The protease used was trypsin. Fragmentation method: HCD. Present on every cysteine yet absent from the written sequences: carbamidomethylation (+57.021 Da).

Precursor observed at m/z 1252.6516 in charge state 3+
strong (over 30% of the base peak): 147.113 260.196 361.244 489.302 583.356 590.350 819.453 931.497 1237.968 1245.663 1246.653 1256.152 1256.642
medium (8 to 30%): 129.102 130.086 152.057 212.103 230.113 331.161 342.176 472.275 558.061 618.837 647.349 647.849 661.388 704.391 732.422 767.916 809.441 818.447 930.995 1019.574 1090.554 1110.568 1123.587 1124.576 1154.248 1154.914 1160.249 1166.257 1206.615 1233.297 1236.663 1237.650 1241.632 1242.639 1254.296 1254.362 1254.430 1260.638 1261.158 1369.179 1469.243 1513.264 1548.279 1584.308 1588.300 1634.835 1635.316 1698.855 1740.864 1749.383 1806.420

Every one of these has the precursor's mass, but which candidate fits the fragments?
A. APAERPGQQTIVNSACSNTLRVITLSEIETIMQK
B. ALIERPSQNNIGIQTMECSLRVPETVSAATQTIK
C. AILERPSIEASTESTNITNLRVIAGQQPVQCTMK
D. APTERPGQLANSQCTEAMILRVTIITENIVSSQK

ALIERPSQNNIGIQTMECSLRVPETVSAATQTIK (B). Looking at matched b and y ions, we get 1 for A, 24 for B, 2 for C and 3 for D.

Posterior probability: 99%
Peak annotations:
ion	m/z
y3	361.24
y2	260.20
parent-H2O^3	1246.65
y1	147.11
b22^2	1256.15
y5	590.35
y12	1245.66
b5	583.36
y8	819.45
y4	489.30
y17^2 13C	931.50
b21^2	1206.62
y17^2	931.00
y6	661.39
y1-H2O	129.10
int QT	230.11
int TQT	331.16
b11	1236.66
y10	1019.57
y1-NH3	130.09
b15^2	818.45
b12^2 13C	647.85
b26^2	1469.24
b28^2	1548.28
b14^2	767.92
b12^2	647.35
y7	732.42
int NNI	342.18
y4-NH3	472.28
int QT-H2O	212.10
b15-H2O^2	809.44
b11^2	618.84
b24^2	1369.18
b10	1123.59
y23^2	1260.64